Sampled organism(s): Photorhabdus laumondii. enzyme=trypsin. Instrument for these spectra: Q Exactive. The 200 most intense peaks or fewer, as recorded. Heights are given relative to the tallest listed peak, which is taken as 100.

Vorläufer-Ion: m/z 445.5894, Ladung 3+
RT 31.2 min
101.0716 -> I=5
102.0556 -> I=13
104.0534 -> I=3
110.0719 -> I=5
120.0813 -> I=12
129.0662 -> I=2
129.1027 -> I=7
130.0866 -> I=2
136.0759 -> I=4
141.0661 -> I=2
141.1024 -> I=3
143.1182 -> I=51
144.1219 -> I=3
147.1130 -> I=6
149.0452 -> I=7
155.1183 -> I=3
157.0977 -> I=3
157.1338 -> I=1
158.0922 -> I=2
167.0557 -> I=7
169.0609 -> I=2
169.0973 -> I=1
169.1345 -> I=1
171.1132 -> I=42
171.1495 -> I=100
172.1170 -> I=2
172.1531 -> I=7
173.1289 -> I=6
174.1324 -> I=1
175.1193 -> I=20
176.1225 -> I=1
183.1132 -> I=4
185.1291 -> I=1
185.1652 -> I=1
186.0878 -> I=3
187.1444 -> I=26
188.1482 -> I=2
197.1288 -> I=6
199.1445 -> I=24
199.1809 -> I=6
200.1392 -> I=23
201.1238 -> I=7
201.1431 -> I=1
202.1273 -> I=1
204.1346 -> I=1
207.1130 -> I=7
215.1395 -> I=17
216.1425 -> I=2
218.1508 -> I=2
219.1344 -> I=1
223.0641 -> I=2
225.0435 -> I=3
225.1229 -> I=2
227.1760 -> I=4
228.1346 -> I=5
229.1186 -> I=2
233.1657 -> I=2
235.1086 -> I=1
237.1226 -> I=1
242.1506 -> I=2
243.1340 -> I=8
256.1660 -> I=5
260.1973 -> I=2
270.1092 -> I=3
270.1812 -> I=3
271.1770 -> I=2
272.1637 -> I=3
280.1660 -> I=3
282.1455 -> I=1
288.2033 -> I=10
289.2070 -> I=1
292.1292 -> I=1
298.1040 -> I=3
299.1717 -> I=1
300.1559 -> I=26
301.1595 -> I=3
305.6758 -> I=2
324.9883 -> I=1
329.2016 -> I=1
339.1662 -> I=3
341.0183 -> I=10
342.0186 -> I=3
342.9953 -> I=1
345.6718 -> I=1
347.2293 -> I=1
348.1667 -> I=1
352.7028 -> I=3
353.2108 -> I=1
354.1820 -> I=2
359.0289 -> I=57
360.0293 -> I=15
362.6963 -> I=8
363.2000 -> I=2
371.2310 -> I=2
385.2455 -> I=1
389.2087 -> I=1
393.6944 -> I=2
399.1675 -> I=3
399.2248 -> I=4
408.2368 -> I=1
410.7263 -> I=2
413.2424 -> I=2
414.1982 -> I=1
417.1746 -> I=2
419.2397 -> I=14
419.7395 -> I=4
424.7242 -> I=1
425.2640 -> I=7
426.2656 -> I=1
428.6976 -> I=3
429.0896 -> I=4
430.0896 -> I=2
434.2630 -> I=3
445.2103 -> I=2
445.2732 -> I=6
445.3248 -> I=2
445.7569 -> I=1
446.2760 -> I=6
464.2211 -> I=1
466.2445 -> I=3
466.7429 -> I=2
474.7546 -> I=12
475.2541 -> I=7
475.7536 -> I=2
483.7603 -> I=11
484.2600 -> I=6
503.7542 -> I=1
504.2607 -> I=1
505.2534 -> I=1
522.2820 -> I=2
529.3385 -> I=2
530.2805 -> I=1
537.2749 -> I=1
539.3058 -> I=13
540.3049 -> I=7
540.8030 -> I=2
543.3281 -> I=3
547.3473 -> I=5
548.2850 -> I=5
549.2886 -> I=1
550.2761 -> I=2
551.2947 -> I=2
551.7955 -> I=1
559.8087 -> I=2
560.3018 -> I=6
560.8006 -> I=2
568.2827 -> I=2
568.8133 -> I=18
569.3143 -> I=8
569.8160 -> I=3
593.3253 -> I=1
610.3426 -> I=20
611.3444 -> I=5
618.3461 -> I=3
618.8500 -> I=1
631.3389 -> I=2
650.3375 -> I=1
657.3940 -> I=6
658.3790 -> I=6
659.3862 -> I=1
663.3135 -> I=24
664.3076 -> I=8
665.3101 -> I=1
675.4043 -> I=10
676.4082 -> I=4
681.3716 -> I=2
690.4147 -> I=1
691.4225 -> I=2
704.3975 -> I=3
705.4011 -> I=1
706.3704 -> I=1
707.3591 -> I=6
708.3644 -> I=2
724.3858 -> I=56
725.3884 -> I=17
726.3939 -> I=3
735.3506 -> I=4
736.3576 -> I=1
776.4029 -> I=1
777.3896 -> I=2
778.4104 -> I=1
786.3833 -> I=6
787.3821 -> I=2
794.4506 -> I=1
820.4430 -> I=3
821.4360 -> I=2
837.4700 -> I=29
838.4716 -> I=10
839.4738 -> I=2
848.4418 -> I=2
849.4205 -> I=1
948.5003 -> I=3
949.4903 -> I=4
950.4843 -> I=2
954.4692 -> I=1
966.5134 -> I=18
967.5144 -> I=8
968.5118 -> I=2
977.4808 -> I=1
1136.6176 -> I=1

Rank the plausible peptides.
VVGLEINANHIR
Conf.: almost certain

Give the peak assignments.
175.1193: y1
288.2033: y2
425.2640: y3
539.3058: y4
610.3426: y5
305.6758: y5(2+)
724.3858: y6
362.6963: y6(2+)
837.4700: y7
419.2397: y7(2+)
966.5134: y8
483.7603: y8(2+)
1136.6176: y10
568.8133: y10(2+)
618.3461: y11(2+)
199.1445: b2
256.1660: b3
158.0922: y1-NH3
271.1770: y2-NH3
408.2368: y3-NH3
522.2820: y4-NH3
707.3591: y6-NH3
354.1820: y6-NH3(2+)
820.4430: y7-NH3
410.7263: y7-NH3(2+)
948.5003: y8-H2O
949.4903: y8-NH3
474.7546: y8-H2O(2+)
559.8087: y10-H2O(2+)
560.3018: y10-NH3(2+)
171.1495: a2
129.1027: internal VG-CO
143.1182: internal GL-CO
157.0977: internal VG
171.1132: internal GL
186.0878: internal NA
200.1392: internal IN-CO
225.1229: internal LE-H2O
228.1346: internal IN
243.1340: internal LE
270.1812: internal VGL
282.1455: internal GLE-H2O
299.1717: internal INA
300.1559: internal GLE
399.2248: internal VGLE
413.2424: internal GLEI
102.0556: immonium E
110.0719: immonium H
144.1219: internal GL-CO 13C
172.1170: internal GL 13C
172.1531: a2 13C
176.1225: y1 13C
201.1431: internal IN-CO 13C
289.2070: y2 13C
301.1595: internal GLE 13C
363.2000: y6(2+) 13C
419.7395: y7(2+) 13C
426.2656: y3 13C
475.2541: y8-H2O(2+) 13C
475.7536: y8-H2O(2+) 13C2
484.2600: y8(2+) 13C
540.3049: y4 13C
560.8006: y10-NH3(2+) 13C
569.3143: y10(2+) 13C
569.8160: y10(2+) 13C2
611.3444: y5 13C
618.8500: y11(2+) 13C
708.3644: y6-NH3 13C
725.3884: y6 13C
726.3939: y6 13C2
821.4360: y7-NH3 13C
838.4716: y7 13C
839.4738: y7 13C2
950.4843: y8-NH3 13C
967.5144: y8 13C
968.5118: y8 13C2
Likely interfering peptide: TLQLSSLK (2+, m/z 445.27): y1 147.1130, b2 215.1395, y2 260.1973, y3 347.2293, y4 434.2630, y5 547.3473, y6 675.4043